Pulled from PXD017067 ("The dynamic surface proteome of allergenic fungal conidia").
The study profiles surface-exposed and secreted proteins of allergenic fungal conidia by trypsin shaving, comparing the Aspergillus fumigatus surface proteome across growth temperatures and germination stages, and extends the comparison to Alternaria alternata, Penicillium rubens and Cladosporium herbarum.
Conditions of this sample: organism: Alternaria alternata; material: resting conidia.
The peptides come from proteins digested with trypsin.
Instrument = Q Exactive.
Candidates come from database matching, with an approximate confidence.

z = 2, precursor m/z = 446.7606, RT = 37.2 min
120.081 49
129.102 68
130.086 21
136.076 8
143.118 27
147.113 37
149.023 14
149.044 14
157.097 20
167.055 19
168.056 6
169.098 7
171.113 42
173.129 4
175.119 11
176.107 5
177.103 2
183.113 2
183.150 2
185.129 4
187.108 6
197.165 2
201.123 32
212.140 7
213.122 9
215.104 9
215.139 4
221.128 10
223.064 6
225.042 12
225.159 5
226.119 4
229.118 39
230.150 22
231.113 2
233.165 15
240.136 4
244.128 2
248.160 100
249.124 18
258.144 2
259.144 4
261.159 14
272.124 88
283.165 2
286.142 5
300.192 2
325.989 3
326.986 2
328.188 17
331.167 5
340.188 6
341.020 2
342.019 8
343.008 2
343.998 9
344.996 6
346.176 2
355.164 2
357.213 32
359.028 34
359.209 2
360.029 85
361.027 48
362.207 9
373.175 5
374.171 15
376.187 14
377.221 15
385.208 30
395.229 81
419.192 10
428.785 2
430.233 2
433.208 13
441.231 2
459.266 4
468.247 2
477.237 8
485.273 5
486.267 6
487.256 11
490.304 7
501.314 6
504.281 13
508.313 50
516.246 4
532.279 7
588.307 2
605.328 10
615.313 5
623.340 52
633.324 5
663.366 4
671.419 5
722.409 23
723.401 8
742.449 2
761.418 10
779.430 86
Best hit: LGVDLFTK
How sure: firm
Could also be: nothing close
PTMs: none | Calculated monoisotopic mass: 891.5066 Da | Mass error: +0.1 ppm | Intensity explained: 67% | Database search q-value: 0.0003 | Precursor neutral mass: 891.507 Da | Termini: one end was not made by the enzyme | Stretches of unproven order: none
Fragment matches: F immonium at 120.081, y1-H2O at 129.102, y1-NH3 at 130.086, a2 at 143.118, y1 at 147.113, int. GV at 157.097, b2 at 171.113, int. VD-CO at 187.108, int. DL-CO at 201.123, int. VD at 215.104, int. FT-CO at 221.128, int. DL at 229.118, y2-H2O at 230.150, int. FT-H2O at 231.113, int. LF-CO at 233.165, y2 at 248.160, int. FT at 249.124, int. LF at 261.159, int. GVD at 272.124, int. VDL at 328.188, a4 at 357.213, int. LFT at 362.207, int. DLF at 376.187, y3-H2O at 377.221, b4 at 385.208, y3 at 395.229, int. DLFT at 477.237, y4-H2O at 490.304, y4 at 508.313, y5-H2O at 605.328, y5 at 623.340, y6 at 722.409, y7-H2O at 761.418, y7 at 779.430